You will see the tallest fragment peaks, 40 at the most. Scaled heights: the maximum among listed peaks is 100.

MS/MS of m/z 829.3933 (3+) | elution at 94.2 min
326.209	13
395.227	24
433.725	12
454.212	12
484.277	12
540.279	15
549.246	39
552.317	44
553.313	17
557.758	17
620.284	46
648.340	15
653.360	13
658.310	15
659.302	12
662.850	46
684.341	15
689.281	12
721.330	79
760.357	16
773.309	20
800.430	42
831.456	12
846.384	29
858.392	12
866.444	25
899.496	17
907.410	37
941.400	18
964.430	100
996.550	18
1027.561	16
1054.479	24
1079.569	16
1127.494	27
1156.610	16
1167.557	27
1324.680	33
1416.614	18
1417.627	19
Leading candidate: [Delta:H(2)C(2)]-LVSSPC[Propionamide]C[Propionamide]IVTSTYGWTANMER
Match confidence: fairly confident
PTMs: an acetaldehyde adduct on the N-terminus, propionamide on C6 and propionamide on C7
Monoisotopic mass: 2485.1440 Da
Share of listed intensity explained: 46%
Cleavages seen: 10 of 20
Source protein: Heat shock protein HSP 90-beta (HSP90AB1, P08238)
Location: 584-604
Order taken from the database: L1-S3, S4-C6, I8-V9, T10-T12, N18-R21
Identified fragments: b3 at 326.209, b4-18 at 395.227, y7^2 at 454.212, y4 at 549.246, y5 at 620.284, internal-PC[Propionamide]C[Propionamide]IV at 658.310, b6 at 684.341, y6 at 721.330, b7 at 858.392, y7 at 907.410, y8 at 964.430, y9 at 1127.494, y12 at 1416.614, y12 isotope at 1417.627

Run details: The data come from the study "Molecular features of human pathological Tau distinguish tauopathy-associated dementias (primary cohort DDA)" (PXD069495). Material from Homo sapiens was analysed. The peptides come from proteins digested with trypsin. The data come from timsTOF Pro.